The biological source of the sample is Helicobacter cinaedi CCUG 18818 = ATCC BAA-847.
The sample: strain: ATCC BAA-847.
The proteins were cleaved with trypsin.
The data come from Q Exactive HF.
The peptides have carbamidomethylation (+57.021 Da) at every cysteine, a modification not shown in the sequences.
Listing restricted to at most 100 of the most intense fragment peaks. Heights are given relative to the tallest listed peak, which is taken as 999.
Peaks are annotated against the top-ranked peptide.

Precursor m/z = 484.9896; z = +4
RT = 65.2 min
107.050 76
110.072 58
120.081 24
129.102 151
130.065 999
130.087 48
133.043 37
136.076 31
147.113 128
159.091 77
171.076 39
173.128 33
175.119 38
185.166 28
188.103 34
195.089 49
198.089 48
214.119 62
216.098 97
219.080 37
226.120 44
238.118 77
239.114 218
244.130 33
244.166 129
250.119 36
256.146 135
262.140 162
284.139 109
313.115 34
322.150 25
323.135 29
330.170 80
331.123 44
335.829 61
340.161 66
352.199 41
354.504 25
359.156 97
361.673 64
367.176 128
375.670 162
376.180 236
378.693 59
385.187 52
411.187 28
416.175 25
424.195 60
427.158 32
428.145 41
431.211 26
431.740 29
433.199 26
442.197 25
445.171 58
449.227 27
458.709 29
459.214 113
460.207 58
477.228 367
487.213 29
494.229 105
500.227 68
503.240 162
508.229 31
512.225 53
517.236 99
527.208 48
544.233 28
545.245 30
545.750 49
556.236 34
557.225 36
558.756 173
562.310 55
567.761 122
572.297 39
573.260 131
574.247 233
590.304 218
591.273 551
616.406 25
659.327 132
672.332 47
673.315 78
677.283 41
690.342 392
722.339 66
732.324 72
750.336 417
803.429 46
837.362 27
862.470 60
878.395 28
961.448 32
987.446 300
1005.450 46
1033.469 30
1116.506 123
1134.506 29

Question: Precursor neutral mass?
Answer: That works out to 1935.929 Da: (m/z − 1.00728) × 4.

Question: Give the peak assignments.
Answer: y1 +K = 147.11, y2 +D = 262.14, y3 +N = 376.18, y5 +NT = 591.27, y6 +V = 690.34, y7 +I = 803.43, b2 +TH = 239.11, b3 +T = 340.16, b5 +HI = 590.30, b6 +C = 750.34, b6 2+ = 375.67, b7 2+ +P = 424.20, b8 +W = 1033.47, b8 2+ = 517.24, b9 +T = 1134.51, b9 2+ = 567.76, y1-H2O = 129.10, y1-NH3 = 130.09, y2-H2O = 244.13, y3-NH3 = 359.16, y4-NH3 = 460.21, y5-H2O = 573.26, y5-NH3 = 574.25, y6-H2O = 672.33, y6-NH3 = 673.32, b3-H2O = 322.15, b4-H2O = 459.21, b5-H2O = 572.30, b6-H2O = 732.32, b8-H2O 2+ = 508.23, b9-H2O = 1116.51, b9-H2O 2+ = 558.76, b12-NH3 2+ = 722.34, a5 = 562.31, int. NT-CO = 188.10, int. NT-H2O = 198.09, int. VN = 214.12, int. NT = 216.10, int. PW-CO = 256.15, int. PW = 284.14, int. TND-H2O = 313.12, int. TND = 331.12, int. THI = 352.20, int. PWT-H2O = 367.18, int. PWT = 385.19, int. NTND = 445.17, int. THIC = 512.23, imm. H = 110.07, imm. C(cam) = 133.04, imm. W = 159.09

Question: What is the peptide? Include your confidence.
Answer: THTHICPWTIVNTNDK (confidence 99%)

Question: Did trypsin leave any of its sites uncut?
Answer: No site was missed.

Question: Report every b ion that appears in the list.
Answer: b2, b3, b5, b6, b7, b8 and b9.

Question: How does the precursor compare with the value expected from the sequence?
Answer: Taking 484.9888 as the calculated m/z, the error equals +1.6 ppm.